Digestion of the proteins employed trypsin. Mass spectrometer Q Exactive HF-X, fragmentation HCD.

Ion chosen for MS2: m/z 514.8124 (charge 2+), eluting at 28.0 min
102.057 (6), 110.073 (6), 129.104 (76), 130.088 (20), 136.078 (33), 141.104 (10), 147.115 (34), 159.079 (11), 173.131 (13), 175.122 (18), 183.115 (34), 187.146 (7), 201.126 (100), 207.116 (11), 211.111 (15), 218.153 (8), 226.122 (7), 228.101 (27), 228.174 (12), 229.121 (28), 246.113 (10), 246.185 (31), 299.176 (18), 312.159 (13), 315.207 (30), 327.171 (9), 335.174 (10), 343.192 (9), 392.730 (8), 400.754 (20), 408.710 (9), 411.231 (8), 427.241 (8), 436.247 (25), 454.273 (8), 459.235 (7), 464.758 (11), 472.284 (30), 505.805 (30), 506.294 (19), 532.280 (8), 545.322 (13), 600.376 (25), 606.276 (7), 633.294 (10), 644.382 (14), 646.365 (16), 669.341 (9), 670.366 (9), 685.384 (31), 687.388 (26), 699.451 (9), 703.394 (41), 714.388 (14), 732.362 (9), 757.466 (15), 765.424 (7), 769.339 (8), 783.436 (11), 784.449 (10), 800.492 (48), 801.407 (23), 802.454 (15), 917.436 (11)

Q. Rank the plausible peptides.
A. EVTVKPEVK
Assignment confidence: 99%

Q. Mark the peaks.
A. 102.057: a1, 129.104: y1-H2O, 130.088: y1-NH3, 147.115: y1, 201.126: a2, 211.111: b2-H2O, 228.174: y2-H2O, 229.121: b2, 246.185: y2, 312.159: b3-H2O, 400.754: y7++, 411.231: b4-H2O, 454.273: y4-H2O, 472.284: y4, 505.805: precursor-H2O++, 506.294: precursor-NH3++, 600.376: y5, 699.451: y6, 765.424: b7-H2O, 783.436: b7, 800.492: y7